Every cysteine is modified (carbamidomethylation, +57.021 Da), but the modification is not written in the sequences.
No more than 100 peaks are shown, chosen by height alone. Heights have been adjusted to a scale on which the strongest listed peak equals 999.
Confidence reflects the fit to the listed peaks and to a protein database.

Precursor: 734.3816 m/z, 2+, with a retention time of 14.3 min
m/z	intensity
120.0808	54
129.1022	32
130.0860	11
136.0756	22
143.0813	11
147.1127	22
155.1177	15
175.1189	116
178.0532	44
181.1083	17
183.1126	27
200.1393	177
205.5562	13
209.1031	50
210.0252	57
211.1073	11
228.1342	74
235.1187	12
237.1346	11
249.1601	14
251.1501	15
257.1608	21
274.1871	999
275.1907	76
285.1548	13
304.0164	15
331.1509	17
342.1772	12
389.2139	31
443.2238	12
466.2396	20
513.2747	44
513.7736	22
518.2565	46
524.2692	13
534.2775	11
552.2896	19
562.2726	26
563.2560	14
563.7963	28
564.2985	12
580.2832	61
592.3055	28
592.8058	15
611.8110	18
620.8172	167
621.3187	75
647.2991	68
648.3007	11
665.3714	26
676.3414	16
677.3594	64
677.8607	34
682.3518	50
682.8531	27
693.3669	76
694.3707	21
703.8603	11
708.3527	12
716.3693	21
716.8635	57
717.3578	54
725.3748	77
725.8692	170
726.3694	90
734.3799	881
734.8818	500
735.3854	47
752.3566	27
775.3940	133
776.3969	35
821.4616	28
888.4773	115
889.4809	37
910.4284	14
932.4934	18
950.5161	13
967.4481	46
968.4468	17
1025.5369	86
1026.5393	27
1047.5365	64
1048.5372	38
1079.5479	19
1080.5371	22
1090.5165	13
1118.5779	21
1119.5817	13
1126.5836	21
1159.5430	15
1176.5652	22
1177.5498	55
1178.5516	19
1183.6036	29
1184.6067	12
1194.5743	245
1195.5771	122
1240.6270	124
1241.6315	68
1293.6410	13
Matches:
* NLGGTHLKEEDVR (very high)
Elemental formula: C61H102N20O22 | Calculated mass: 1466.7478 Da | Mass error: +0.6 ppm | Share of listed intensity explained: 84% | Backbone bonds with an ion: 12 of 12 | Residues the ladder does not order: none
Annotated peaks: 175.1189 = y1, 274.1871 = y2, 389.2139 = y3, 518.2565 = y4, 647.2991 = y5, 775.3940 = y6, 888.4773 = y7, 1025.5369 = y8, 513.2747 = y8++, 1126.5836 = y9, 563.7963 = y9++, 1183.6036 = y10, 592.3055 = y10++, 1240.6270 = y11, 620.8172 = y11++, 677.3594 = y12++, 228.1342 = b2, 285.1548 = b3, 342.1772 = b4, 443.2238 = b5, 580.2832 = b6, 693.3669 = b7, 821.4616 = b8, 1079.5479 = b10, 1194.5743 = b11, 1293.6410 = b12, 611.8110 = y11-H2O++, 211.1073 = b2-NH3, 562.2726 = b6-H2O, 563.2560 = b6-NH3, 676.3414 = b7-NH3, 932.4934 = b9-H2O, 1176.5652 = b11-H2O, 1177.5498 = b11-NH3, 200.1393 = a2, 257.1608 = a3, 552.2896 = a6, 665.3714 = a7, 725.3748 = precursor-H2O++, 725.8692 = precursor-NH3++, 734.3799 = precursor++, 251.1501 = int HL, 275.1907 = y2 isotope, 513.7736 = y8++ isotope, 564.2985 = y9++ isotope, 592.8058 = y10++ isotope, 621.3187 = y11++ isotope, 648.3007 = y5 isotope, 677.8607 = y12++ isotope, 694.3707 = b7 isotope, 726.3694 = precursor-NH3++ isotope, 734.8818 = precursor++ isotope, 735.3854 = precursor++ 2nd isotope, 776.3969 = y6 isotope, 889.4809 = y7 isotope, 1026.5393 = y8 isotope, 1178.5516 = b11-NH3 isotope, 1184.6067 = y10 isotope, 1195.5771 = b11 isotope, 1241.6315 = y11 isotope

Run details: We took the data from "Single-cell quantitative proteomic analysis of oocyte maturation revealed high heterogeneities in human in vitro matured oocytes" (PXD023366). The sample analysed here came from Homo sapiens. Sample details: material: oocyte (single cell); time: metaphase II; treatment: in vitro maturation. For digestion, trypsin was used. The spectra come from Q Exactive HF, and fragmentation was by HCD.